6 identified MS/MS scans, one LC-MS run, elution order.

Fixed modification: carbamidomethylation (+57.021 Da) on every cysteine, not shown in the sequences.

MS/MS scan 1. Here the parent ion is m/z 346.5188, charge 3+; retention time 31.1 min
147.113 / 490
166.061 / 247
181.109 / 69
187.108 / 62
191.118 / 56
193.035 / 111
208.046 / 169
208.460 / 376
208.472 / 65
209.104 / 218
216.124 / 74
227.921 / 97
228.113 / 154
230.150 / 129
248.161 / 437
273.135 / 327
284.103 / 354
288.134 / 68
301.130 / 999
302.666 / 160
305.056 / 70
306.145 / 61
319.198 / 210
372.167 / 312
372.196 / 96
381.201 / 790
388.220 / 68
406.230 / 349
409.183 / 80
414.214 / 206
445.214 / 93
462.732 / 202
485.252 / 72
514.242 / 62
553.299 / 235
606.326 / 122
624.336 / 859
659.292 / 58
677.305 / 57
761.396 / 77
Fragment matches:
147.113: y1
181.109: int HA-28
209.104: int HA
230.150: y2-18
248.161: y2
273.135: int YH-28
288.134: int AFS-18
301.130: int YH
306.145: int AFS
319.198: y3
372.167: int YHA
372.196: y7-18^2
381.201: y7^2
388.220: y4-18
406.230: y4
414.214: b3
462.732: y8^2
485.252: b4
553.299: y5
606.326: y6-18
624.336: y6
761.396: y7
Top hit: LYHAFSATK
Chance of being right: 0.99
PTMs: none
Species: Mus musculus

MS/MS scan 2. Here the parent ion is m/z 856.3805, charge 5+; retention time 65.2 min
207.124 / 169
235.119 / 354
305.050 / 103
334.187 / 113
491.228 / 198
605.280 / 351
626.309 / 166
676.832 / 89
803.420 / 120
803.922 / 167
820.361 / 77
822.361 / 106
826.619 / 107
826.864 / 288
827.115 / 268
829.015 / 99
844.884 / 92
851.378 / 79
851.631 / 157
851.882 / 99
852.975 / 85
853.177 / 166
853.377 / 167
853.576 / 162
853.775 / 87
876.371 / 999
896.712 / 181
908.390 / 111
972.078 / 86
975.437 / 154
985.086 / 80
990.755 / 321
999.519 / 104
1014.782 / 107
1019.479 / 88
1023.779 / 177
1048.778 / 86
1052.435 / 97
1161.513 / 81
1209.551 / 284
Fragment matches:
207.124: int PH-28
235.119: int PH
334.187: int VPH
491.228: y4
605.280: y10^2
626.309: b12^2
676.832: b13^2
822.361: b15^2
852.975: prec-17^5
853.177: prec-17^5 isotope
853.377: prec-17^5 2nd isotope
853.576: prec-17^5 3rd isotope
876.371: y7
896.712: b24^3
908.390: b17^2
975.437: y8
990.755: b27^3
999.519: b10
1019.479: y18^2
1023.779: b28^3
1052.435: b19^2
1209.551: y10
Top hit: RLEAQAGTATHDTMCGDCQHGWFGPQGVPHVPCQPCSK
Chance of being right: 0.90
PTMs: only the fixed ones
Species: Mus musculus

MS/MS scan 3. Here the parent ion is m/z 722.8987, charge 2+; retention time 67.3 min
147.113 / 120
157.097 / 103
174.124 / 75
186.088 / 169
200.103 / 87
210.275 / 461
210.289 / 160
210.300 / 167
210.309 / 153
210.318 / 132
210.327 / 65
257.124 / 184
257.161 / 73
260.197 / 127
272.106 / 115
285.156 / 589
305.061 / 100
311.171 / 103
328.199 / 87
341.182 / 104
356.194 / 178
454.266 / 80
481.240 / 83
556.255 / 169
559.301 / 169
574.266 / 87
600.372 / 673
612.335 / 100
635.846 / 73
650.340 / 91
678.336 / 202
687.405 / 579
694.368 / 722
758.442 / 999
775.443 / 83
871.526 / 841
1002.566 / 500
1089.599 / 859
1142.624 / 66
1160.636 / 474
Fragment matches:
147.113: y1
157.097: b2
186.088: int GQ
200.103: int QA
257.124: int GQA
257.161: a3
260.197: y2
285.156: b3
328.199: a4
341.182: int PSGV
356.194: b4
454.266: int PSGVL
556.255: b6-18
574.266: b6
600.372: y6
635.846: y13-18^2
687.405: y7
758.442: y8
871.526: y9
1002.566: y10
1089.599: y11
1142.624: y12-18
1160.636: y12
Top hit: VGQASMIASPSGVLK
Chance of being right: 0.99
PTMs: none
Species: Mus musculus

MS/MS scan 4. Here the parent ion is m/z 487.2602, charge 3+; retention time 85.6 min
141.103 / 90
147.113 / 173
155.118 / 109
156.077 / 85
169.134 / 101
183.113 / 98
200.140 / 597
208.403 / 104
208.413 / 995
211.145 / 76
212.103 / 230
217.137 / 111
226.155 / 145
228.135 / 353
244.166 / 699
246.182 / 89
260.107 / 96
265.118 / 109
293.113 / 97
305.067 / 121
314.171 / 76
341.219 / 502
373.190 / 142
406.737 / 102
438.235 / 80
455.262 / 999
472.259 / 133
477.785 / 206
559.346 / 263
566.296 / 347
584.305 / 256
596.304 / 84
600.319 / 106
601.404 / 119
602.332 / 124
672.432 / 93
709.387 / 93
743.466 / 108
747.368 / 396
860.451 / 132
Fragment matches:
147.113: y1
200.140: a2
212.103: int PN
226.155: y2-18
228.135: b2
244.166: y2
260.107: int MQ
265.118: int YE-28
293.113: int YE
341.219: b3
373.190: int LMQ
438.235: y4-17
455.262: y4
472.259: b4
566.296: y5-18
584.305: y5
600.319: b5
747.368: y6
860.451: y7
Top hit: NILMQLYEPNPK
Chance of being right: 0.99
PTMs: none
Species: Mus musculus

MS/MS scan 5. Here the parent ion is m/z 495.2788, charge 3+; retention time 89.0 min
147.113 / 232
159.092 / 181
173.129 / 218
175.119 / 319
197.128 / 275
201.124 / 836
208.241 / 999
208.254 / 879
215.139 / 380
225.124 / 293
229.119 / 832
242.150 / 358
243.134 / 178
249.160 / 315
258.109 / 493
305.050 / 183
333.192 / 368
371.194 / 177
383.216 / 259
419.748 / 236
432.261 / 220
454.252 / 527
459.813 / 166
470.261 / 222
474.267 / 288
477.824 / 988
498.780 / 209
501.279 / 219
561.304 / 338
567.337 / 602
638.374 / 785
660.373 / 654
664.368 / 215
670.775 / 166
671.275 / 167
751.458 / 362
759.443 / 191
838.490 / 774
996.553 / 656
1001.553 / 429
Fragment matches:
147.113: y1
159.092: Imm-W
201.124: a2
229.119: b2
333.192: y2
371.194: int ELQ
432.261: y3
470.261: b4
498.780: y9-18^2
561.304: y4
660.373: y5
759.443: y6
996.553: y9-18
Top hit: VELQPGTVVEVWK
Chance of being right: 0.99
PTMs: none
Species: Mus musculus

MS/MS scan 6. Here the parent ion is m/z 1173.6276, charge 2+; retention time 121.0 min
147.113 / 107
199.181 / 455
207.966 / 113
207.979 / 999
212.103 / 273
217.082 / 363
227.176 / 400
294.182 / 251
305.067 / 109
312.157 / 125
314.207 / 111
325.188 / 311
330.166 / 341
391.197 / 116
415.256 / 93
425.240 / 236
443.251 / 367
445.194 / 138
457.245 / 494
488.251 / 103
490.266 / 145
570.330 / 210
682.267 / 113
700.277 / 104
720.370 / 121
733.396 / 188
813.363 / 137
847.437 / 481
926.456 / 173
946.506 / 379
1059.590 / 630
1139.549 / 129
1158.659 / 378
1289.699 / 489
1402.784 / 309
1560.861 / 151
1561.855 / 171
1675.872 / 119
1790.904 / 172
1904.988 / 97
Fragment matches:
147.113: y1
199.181: a2
217.082: int SE
227.176: b2
294.182: y2
312.157: int ISE-18
314.207: b3
330.166: int ISE
391.197: int NYI
415.256: a4
425.240: b4-18
443.251: b4
445.194: int SELD
457.245: y3
490.266: int LVNY
570.330: y4
733.396: y5
847.437: y6
926.456: b9-18
946.506: y7
1059.590: y8
1158.659: y9
1289.699: y10
1402.784: y11
1560.861: y13
1561.855: y13 isotope
1675.872: y14
1790.904: y15
Top hit: LISELDDGTLMVLVNYIYFK
Chance of being right: 0.99
PTMs: none
Species: Mus musculus

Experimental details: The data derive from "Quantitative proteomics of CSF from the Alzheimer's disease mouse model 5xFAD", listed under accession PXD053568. The material is from Mus musculus. The study tests how amyloid pathology in the 5xFAD Alzheimer's disease mouse model changes the cerebrospinal fluid proteome, using an improved CSF collection method. CSF from 7-month-old 5xFAD mice and wild-type littermates (n = 5 each) was analysed by label-free LC-MS/MS with both data-dependent and data-independent acquisition. Experimental condition: material: cerebrospinal fluid. Protein digestion was performed with trypsin. The instrument in this experiment was Q Exactive HF; ions were fragmented by HCD.